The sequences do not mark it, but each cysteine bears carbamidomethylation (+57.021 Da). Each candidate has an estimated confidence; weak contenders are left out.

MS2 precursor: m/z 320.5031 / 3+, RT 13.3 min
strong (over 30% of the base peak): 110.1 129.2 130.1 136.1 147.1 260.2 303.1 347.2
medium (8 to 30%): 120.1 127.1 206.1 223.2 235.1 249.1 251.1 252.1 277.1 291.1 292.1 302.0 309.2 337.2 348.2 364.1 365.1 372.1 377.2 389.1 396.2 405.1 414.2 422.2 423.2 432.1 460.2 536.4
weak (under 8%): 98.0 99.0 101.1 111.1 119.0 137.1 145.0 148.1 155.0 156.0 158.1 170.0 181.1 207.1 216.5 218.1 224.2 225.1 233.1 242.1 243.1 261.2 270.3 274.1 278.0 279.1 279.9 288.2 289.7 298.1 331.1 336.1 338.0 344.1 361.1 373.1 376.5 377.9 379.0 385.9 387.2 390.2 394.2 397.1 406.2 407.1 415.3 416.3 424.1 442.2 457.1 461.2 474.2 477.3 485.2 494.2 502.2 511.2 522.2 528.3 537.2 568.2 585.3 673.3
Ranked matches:
- DGNHLYLK: 99%
Formula: C43H66N12O13 | Calculated monoisotopic mass: 958.4872 Da | Mass error: +0.2 ppm | Backbone bonds with an ion: 5 of 7 | From protein: Titin (TTN, Q8WZ42) | Observed mass: 958.487 Da | Residues the ladder does not order: D1-N3
Matched peaks: 147.1 y1+ +K; 260.2 y2+ +L; 423.2 y3+ +Y; 536.4 y4+ +L; 337.2 y5++ +H; 129.2 y1-H2O+; 405.1 y3-H2O+; 110.1 imm(H); 136.1 imm(Y); 406.2 y3-H2O+ M+1

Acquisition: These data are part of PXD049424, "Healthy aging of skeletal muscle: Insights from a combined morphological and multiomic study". The specimen is from Homo sapiens. Conditions of this sample: material: skeletal muscle biopsy; clinical group: healthy (no neuromuscular disorder); extract: whole tissue protein lysate, tryptic digest. Digestion protease: trypsin. Peptides were fragmented with HCD and the spectra were recorded on Orbitrap Fusion Lumos. The fragment scans are low resolution (about ±0.5 m/z).